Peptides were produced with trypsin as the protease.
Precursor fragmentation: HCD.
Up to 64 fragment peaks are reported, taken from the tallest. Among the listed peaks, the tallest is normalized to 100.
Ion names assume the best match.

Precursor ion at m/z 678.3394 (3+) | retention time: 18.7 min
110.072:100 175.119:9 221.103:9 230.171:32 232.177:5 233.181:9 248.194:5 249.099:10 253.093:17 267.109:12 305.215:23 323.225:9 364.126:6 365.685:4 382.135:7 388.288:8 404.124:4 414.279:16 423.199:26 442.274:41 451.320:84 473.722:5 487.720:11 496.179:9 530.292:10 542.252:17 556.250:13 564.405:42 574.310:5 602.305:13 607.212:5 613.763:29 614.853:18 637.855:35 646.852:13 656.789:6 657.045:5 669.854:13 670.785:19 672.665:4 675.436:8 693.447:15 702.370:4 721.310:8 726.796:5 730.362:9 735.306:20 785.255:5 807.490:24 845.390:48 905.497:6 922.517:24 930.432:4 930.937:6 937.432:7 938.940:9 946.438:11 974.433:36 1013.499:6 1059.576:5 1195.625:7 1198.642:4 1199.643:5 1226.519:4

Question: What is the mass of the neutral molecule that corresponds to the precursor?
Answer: It comes to 2031.996 Da, via (m/z − 1.00728) × 3.

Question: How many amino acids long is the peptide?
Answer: Its length is 11 residues.

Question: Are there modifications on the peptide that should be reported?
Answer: Yes (a TMTpro tag on the N-terminus, carbamidomethylation on C2 and a TMTpro tag on K11).

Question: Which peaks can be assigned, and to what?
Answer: 110.072 -> Imm-H, 249.099 -> EH-18 internal, 253.093 -> HD internal, 267.109 -> EH internal, 305.215 -> cleaved tag, 364.126 -> DEH-18 internal, 365.685 -> b3^2+, 382.135 -> DEH internal, 404.124 -> C[Carbamidomethyl]QD internal, 414.279 -> a1, 423.199 -> b4^2+, 442.274 -> b1, 451.320 -> y1, 487.720 -> b5^2+, 496.179 -> EHDN internal, 530.292 -> y6^2+, 556.250 -> b6^2+, 564.405 -> y2, 574.310 -> a2, 602.305 -> b2, 613.763 -> b7^2+, 670.785 -> b8^2+, 672.665 -> p-17^3+, 675.436 -> y3-18, 693.447 -> y3, 702.370 -> a3, 726.796 -> b9-17^2+, 730.362 -> b3, 735.306 -> b9^2+, 807.490 -> y4, 845.390 -> b4, 905.497 -> y5-17, 922.517 -> y5, 946.438 -> a5, 974.433 -> b5, 1059.576 -> y6, 1226.519 -> b7

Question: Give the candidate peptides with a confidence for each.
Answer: [TMTpro]-HC[Carbamidomethyl]QDEHDNEIK[TMTpro]
How sure: 99%
Next best: none

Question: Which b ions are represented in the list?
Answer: b1, b2, b3, b4, b5, b6, b7, b8 and b9.